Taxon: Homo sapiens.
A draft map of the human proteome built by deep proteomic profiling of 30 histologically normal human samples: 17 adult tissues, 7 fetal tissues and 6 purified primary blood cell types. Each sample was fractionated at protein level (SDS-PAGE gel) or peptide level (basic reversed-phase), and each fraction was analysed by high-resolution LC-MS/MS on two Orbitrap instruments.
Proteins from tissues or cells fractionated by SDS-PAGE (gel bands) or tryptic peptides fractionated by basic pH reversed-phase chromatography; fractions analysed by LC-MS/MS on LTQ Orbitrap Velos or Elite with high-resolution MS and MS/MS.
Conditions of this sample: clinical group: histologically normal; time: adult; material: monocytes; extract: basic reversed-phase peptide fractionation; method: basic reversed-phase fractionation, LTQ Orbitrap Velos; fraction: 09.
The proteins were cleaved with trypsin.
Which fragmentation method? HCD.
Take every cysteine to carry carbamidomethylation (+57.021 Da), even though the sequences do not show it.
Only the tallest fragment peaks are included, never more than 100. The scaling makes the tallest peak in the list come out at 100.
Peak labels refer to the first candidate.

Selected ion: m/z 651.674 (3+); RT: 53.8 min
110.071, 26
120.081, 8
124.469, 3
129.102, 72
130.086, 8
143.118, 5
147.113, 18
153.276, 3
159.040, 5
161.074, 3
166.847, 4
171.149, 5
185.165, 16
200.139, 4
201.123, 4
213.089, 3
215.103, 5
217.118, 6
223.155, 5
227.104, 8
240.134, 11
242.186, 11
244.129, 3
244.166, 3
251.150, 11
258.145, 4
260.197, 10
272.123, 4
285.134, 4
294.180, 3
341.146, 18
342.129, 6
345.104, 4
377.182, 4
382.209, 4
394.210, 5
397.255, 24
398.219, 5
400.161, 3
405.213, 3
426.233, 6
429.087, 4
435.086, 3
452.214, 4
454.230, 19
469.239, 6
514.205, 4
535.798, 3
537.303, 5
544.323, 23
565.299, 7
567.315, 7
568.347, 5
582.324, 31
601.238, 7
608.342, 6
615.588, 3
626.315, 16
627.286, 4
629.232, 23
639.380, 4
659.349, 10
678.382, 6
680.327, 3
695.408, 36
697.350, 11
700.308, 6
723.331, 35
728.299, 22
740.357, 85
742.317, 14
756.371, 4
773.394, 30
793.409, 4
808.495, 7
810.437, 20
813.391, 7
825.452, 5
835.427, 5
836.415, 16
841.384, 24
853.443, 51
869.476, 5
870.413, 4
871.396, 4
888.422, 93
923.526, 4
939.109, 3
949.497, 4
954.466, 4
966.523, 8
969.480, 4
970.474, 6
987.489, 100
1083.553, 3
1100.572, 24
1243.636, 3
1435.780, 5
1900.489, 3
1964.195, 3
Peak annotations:
147.113  y1 +K
260.197  y2 +I
397.255  y3 +H
544.323  y4 +F
659.349  y5 +D
773.394  y6 +N
888.422  y7 +D
987.489  y8 +V
1100.572  y9 +L
159.040  b1 +(carb)-D
272.123  b2 +L
626.315  b5 +KPE
740.357  b6 +N
853.443  b7 +I
966.523  b8 +L
129.102  y1-H2O
130.086  y1-NH3
242.186  y2-H2O
756.371  y6-NH3
870.413  y7-H2O
871.396  y7-NH3
969.480  y8-H2O
1083.553  y9-NH3
382.209  b3-H2O
240.134  b4-H2O(2+)
723.331  b6-NH3
835.427  b7-H2O
836.415  b7-NH3
949.497  b8-NH3
244.129  a2
825.452  a7
215.103  VD internal
223.155  HI-CO internal
227.104  PE internal
251.150  HI internal
285.134  FH internal
341.146  PEN internal
345.104  DND internal
398.219  FHI internal
400.161  DFH internal
454.230  PENI internal
469.239  KPEN internal
514.205  NDFH internal
567.315  PENIL internal
110.071  imm(H)
120.081  imm(F)
Putative IDs:
1. (carb)-DLKPENILVDNDFHIK (prob. 99%)
PTMs: carbamylation on the N-terminus | Chemical formula: C87H137N23O28 | Monoisotopic mass: 1952.0003 Da | Share of listed intensity explained: 68% | Cleavages seen: 13 of 15 | Source protein: Receptor-interacting serine/threonine-protein kinase 1 (RIPK1, Q13546) | Location: 138-153